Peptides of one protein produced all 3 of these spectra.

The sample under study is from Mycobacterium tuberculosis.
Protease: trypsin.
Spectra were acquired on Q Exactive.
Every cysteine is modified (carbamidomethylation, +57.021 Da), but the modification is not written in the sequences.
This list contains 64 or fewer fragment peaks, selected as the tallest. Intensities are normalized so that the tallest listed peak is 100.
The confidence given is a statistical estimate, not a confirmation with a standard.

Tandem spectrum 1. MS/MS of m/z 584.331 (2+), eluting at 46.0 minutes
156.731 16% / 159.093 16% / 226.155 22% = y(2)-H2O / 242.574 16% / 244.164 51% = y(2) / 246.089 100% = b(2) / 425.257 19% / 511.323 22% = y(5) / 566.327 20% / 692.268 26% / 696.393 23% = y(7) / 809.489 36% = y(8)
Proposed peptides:
1. MNIIANPGIPK, 0.99

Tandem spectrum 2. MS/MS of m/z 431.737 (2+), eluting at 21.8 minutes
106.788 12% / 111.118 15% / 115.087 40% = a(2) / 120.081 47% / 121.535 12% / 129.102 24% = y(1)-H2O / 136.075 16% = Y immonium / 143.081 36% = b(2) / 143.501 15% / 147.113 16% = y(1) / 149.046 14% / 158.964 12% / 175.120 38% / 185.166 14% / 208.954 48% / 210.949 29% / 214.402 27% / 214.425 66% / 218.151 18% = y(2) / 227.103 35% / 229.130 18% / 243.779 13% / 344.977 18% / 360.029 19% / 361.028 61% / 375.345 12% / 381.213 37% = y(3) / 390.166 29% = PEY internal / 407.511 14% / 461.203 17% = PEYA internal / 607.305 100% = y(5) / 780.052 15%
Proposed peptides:
1. AALPEYAK, 0.99

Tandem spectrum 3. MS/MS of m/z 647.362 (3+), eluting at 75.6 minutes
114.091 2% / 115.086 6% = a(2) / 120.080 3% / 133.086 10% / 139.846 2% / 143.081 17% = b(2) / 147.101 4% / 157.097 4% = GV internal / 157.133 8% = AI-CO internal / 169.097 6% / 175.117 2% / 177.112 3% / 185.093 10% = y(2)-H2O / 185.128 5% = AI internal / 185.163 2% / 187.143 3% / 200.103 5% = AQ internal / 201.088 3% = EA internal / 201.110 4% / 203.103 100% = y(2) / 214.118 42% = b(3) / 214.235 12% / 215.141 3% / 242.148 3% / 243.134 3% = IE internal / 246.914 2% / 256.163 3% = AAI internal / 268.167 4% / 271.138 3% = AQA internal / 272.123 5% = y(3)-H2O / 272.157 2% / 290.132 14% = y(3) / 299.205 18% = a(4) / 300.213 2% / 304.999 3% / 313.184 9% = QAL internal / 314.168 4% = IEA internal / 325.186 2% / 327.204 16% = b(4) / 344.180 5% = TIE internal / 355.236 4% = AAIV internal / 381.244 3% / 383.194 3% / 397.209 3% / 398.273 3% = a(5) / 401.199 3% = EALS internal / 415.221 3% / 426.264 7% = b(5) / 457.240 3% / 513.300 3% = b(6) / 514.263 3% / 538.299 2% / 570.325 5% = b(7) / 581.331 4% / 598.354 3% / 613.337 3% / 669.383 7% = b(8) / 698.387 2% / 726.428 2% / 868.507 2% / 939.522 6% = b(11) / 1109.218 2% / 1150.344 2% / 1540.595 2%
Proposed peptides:
1. AAAIVSGVAQALATIEALSPS, 0.99

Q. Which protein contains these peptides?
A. Alkyl hydroperoxide reductase AhpD (ahpD, P9WQB5).

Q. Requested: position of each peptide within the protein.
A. AALPEYAK (8-15), MNIIANPGIPK (104-114), AAAIVSGVAQALATIEALSPS (157-177).

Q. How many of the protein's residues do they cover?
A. 40 of its 177 residues (23%).